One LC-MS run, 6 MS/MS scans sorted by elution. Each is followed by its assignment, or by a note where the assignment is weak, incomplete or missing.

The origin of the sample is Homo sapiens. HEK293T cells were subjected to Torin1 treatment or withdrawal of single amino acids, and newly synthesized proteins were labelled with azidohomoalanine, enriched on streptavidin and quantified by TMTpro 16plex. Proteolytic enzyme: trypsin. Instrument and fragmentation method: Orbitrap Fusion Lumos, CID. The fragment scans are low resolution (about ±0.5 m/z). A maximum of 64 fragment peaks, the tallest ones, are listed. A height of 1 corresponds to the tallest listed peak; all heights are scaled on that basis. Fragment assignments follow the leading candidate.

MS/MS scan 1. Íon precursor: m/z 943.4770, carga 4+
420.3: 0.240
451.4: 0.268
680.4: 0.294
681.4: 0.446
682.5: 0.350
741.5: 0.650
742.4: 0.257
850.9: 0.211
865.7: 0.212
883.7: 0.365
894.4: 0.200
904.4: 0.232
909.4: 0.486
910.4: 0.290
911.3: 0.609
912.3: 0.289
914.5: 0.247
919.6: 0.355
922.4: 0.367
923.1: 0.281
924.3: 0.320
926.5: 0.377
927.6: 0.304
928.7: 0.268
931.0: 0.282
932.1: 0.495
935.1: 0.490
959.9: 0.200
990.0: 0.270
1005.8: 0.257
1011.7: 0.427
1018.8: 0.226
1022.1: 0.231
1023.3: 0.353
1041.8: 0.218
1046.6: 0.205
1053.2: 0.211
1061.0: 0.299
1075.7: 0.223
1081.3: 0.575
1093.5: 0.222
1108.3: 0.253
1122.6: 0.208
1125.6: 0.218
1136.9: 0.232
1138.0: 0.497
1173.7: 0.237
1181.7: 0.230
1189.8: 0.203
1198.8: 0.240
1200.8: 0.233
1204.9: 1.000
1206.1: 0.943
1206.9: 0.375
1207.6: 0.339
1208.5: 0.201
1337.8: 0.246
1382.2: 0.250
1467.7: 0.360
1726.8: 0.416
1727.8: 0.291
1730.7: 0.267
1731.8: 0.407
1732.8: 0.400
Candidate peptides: no reliable match

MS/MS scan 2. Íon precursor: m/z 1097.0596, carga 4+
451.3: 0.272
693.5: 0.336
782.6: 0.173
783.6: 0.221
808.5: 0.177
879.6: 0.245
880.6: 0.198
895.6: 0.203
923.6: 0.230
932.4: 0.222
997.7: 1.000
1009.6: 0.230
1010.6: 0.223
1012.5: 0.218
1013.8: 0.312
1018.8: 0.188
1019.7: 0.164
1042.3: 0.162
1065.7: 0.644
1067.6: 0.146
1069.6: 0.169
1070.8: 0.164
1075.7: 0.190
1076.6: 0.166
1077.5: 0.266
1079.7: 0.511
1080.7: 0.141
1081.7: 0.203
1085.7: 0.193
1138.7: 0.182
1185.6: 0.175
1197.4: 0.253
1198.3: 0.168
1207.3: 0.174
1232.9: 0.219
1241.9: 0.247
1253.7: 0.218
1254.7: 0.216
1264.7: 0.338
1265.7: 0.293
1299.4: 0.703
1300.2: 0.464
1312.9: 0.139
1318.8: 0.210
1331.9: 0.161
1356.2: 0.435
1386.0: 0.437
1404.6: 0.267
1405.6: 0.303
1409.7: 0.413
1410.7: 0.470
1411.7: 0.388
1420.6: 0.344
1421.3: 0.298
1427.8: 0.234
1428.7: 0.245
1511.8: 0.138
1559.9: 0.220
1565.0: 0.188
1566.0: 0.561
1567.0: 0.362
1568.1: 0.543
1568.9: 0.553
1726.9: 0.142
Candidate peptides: unknown

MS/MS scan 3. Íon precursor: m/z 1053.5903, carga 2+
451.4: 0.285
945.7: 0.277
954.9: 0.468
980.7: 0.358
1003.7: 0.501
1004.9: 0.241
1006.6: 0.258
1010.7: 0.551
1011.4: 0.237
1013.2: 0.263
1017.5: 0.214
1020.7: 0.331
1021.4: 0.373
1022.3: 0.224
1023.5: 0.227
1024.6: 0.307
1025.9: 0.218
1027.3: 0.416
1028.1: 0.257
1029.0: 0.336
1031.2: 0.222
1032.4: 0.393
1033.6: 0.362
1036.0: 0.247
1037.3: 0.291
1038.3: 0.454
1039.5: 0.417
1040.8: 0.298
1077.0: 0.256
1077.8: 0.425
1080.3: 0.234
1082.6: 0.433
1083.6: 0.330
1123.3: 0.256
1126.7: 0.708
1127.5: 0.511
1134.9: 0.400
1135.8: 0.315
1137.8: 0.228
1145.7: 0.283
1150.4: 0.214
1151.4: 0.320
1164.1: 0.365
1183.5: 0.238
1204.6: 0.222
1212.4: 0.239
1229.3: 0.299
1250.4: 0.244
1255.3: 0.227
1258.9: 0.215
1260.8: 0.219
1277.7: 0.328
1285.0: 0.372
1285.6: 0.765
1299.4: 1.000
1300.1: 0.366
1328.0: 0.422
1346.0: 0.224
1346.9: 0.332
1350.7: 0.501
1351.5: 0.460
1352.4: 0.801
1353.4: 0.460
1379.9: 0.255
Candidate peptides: no confident match

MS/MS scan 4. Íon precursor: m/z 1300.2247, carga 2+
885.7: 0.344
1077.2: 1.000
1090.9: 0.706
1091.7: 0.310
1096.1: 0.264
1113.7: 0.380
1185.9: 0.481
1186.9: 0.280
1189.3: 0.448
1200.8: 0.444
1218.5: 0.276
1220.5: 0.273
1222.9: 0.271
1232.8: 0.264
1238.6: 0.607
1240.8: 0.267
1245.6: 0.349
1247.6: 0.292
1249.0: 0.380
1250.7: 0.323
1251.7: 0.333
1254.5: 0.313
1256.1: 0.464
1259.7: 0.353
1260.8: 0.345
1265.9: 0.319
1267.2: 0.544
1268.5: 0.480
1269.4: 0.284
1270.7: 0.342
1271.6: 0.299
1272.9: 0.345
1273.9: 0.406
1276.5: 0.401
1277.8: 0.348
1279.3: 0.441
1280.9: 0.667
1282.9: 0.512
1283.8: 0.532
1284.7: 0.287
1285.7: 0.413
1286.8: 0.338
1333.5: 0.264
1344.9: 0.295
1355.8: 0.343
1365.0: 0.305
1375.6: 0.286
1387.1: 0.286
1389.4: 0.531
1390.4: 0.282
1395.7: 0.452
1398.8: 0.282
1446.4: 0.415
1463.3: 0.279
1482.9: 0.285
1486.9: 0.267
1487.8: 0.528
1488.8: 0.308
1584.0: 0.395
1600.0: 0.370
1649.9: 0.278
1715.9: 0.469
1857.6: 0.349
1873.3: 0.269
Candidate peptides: unidentified

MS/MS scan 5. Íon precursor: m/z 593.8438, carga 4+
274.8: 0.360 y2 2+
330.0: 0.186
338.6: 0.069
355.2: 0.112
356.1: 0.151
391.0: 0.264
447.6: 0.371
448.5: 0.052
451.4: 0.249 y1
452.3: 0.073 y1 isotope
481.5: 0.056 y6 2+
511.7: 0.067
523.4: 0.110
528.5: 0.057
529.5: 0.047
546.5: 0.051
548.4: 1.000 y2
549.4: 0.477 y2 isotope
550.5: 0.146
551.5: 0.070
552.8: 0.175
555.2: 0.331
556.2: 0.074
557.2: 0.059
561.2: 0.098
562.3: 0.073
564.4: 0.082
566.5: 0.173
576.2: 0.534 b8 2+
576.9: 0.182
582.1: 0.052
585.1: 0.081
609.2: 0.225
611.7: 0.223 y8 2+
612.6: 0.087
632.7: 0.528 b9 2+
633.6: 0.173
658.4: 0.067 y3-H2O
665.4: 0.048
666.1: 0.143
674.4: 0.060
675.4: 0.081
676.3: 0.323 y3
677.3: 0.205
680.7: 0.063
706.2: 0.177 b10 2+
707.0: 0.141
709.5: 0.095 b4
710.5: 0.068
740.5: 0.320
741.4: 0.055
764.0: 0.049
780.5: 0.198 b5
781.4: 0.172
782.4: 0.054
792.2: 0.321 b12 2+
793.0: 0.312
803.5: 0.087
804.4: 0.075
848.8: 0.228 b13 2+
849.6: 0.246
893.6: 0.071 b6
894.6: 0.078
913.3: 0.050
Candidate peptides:
1. [+304.2071]-YGALALQEIFDGIQPK[+304.2071] picked at isotope +1 | 90%
Chemical formula: C98[13C]14H177N21[15N]4O30; Monoisotopic mass: 2370.3444 Da

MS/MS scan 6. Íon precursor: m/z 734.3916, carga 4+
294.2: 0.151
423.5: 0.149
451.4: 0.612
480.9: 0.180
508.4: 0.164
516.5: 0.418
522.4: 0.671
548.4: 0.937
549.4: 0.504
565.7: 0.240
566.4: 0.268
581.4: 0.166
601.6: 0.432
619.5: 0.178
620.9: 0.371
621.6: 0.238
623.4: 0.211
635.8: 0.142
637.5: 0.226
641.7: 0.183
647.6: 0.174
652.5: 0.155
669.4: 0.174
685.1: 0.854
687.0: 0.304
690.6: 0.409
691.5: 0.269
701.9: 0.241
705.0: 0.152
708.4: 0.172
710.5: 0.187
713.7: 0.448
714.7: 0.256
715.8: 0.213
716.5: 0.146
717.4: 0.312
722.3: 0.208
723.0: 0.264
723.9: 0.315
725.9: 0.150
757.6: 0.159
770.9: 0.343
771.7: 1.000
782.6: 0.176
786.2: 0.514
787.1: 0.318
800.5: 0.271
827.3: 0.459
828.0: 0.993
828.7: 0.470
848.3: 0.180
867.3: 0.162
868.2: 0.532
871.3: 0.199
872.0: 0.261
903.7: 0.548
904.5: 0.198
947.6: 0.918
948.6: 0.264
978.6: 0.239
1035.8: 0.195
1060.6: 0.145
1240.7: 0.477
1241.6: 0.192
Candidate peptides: unknown